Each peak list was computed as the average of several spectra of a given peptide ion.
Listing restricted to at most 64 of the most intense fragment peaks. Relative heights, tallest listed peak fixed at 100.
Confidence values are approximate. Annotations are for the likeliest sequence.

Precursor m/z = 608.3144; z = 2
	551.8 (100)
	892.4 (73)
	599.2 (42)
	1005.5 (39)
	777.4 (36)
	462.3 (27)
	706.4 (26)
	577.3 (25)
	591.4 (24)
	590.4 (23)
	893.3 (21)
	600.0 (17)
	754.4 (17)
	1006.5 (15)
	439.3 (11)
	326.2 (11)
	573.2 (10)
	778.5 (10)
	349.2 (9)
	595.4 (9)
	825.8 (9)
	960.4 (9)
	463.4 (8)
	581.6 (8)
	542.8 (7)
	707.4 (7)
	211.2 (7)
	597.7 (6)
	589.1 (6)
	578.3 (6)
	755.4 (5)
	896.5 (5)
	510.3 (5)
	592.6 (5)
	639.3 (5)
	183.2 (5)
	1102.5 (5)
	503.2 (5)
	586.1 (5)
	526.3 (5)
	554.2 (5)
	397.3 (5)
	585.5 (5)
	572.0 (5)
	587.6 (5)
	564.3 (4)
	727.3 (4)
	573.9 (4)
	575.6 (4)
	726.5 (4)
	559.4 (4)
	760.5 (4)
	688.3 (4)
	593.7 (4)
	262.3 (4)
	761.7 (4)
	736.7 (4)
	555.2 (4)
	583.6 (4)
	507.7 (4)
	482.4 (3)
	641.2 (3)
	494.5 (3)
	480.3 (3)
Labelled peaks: y2 at 262.3; y3 at 349.2; y4 at 462.3; y5 at 577.3; y6 at 706.4; y7 at 777.4; y8 at 892.4; y9 at 1005.5; y10 at 1102.5; y10++ at 551.8; b2 at 211.2; b4 at 439.3; b5 at 510.3; b6 at 639.3; b7 at 754.4; y5-H2O at 559.4; y6-H2O at 688.3; a2 at 183.2; precursor-H2O++ at 599.2; y4 M+1 at 463.4; y5 M+1 at 578.3; y6 M+1 at 707.4; b7 M+1 at 755.4; y7 M+1 at 778.5; y8 M+1 at 893.3; y9 M+1 at 1006.5
Candidates:
  LPIDAEDLSSR (firm, 99%)
Modifications: none
Matched intensity: 68%
Backbone bonds with an ion: 9 of 10
Source protein: Uncharacterized protein C24B10.19c (SPCC24B10.19c, Q9P7I7)
Taxon: Schizosaccharomyces pombe
Order not shown by the fragments: S10-R11

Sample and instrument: organism=Schizosaccharomyces pombe. Fragmentation = CID. MS2 resolution: low (0.5 m/z tolerance).